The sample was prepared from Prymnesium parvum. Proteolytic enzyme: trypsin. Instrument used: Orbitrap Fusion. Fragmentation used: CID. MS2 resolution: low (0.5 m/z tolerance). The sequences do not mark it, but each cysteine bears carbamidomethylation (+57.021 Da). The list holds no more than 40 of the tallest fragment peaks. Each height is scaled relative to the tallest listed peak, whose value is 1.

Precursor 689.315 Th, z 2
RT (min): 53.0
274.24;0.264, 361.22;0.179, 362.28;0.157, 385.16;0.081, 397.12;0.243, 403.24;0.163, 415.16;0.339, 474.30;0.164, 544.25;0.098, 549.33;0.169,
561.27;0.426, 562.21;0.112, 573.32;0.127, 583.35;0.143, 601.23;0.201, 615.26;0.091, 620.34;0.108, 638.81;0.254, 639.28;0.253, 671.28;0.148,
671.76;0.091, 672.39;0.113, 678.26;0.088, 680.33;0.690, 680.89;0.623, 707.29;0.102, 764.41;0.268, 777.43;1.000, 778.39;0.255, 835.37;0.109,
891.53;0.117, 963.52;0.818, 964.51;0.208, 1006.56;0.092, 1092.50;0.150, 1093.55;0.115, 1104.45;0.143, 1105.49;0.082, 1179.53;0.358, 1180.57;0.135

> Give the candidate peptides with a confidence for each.
1. TPSEWSESAEVR - 99%

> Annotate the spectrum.
274.24 (y2), 403.24 (y3), 474.30 (y4), 561.27 (y5), 777.43 (y7), 963.52 (y8), 1092.50 (y9), 1179.53 (y10), 638.81 (y11²⁺), 415.16 (b4), 601.23 (b5), 1104.45 (b10), 385.16 (y3-H2O), 544.25 (y5-NH3), 397.12 (b4-H2O), 583.35 (b5-H2O), 573.32 (a5), 680.33 (parent-H2O²⁺), 562.21 (y5 iso1), 778.39 (y7 iso1), 964.51 (y8 iso1), 1093.55 (y9 iso1), 1105.49 (b10 iso1), 1180.57 (y10 iso1)

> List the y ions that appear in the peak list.
y2, y3, y4, y5, y7, y8, y9, y10 and y11.

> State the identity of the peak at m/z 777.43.
Identity of m/z 777.43: y7 - the last 7 residues (SESAEVR), charge 1+.

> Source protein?
BolA-like protein (AB1Y20_020878, A0AB34JY67), residues 107 to 118.

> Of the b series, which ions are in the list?
b4, b5 and b10.